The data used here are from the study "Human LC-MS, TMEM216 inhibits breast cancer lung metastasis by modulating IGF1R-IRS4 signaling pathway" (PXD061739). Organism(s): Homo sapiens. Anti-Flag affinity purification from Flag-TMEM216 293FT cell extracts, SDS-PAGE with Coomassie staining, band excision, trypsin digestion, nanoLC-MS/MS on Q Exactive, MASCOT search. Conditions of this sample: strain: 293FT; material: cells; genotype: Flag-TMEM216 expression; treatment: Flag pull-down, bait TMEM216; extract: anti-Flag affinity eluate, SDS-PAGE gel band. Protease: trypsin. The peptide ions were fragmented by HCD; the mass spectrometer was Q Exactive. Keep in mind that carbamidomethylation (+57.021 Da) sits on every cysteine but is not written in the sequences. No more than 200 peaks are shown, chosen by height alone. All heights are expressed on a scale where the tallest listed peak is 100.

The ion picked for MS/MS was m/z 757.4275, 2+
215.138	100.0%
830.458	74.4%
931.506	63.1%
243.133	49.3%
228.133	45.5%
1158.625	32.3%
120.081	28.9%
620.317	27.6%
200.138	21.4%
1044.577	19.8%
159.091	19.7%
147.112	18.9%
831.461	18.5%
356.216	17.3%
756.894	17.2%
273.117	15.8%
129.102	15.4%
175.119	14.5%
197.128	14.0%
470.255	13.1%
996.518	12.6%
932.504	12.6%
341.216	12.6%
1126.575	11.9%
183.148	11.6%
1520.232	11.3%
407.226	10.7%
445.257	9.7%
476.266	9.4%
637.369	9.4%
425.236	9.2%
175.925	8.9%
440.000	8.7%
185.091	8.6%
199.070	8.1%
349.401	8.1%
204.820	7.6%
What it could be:
1) EIINITPLGSSELK (99%)
PTMs: none
Theoretical neutral mass: 1512.8399 Da
Precursor error: +0.3 ppm
Share of listed intensity explained: 70%
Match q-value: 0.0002
Protein: IQ calmodulin-binding motif-containing protein 1 (IQCB1, Q15051)
Location: 34-47
Neutral mass: 1512.840 Da
Labelled peaks:
mz,ion
147.112,y1 +K
476.266,y4 +SEL
620.317,y6 +GS
830.458,y8 +PL
931.506,y9 +T
1044.577,y10 +I
1158.625,y11 +N
243.133,b2 +EI
356.216,b3 +I
470.255,b4 +N
129.102,y1-H2O
407.226,y8-NH3++
215.138,a2
200.138,int(IN-CO)
228.133,int(IN)
341.216,int(IIN)
831.461,y8 13C
932.504,y9 13C